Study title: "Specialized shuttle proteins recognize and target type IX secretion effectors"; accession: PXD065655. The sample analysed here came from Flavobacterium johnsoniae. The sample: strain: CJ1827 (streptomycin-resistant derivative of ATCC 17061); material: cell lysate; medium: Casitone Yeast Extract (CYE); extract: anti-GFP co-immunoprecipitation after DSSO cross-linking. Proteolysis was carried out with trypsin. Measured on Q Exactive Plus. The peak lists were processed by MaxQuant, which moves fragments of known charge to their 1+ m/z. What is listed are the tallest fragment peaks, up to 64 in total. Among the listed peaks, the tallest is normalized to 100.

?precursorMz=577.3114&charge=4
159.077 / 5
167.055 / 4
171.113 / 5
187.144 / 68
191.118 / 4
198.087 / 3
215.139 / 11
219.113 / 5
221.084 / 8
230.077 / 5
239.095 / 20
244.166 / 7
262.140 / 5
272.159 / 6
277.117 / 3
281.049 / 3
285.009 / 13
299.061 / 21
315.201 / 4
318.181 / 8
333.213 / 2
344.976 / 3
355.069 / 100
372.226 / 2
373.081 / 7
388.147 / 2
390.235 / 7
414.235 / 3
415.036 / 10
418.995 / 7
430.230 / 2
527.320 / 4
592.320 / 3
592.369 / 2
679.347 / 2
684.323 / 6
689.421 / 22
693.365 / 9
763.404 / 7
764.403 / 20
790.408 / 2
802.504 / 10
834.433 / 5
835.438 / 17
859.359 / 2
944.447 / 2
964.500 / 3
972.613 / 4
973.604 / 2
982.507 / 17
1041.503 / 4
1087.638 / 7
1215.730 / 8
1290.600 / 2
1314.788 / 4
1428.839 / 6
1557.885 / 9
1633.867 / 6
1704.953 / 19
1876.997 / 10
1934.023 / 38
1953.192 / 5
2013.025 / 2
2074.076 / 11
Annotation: y2 = 262.140 | y3 = 390.235 | y6 = 689.421 | y7 = 802.504 | y9 = 972.613 | y10 = 1087.638 | y11 = 1215.730 | y12 = 1314.788 | y13 = 1428.839 | y14 = 1557.885 | y15 = 1704.953 | y16 = 1876.997 | y17 = 1934.023 | b2 = 215.139 | b3 = 272.159 | b5 = 430.230 | y3-H2O = 372.226 | y19-H2O = 2074.076 | a2 = 187.144 | a3 = 244.166 | internal GT = 159.077 | internal LG = 171.113 | internal GD(cam) = 230.077 | internal FE = 277.117 | internal SVK = 315.201 | internal GTGD(cam) = 388.147 | internal KDGL = 414.235
Candidate sequences:
1. TLGTGD(cam)FENVKDGLLISVKDK (prob. 50%)
2. (cam)-TLGTGDFENVKDGLLISVKDK (prob. 25%)
3. TLGTGDFE(cam)NVKDGLLISVKDK (prob. 10%)
4. none of these (prob. 15%)
Species: Flavobacterium johnsoniae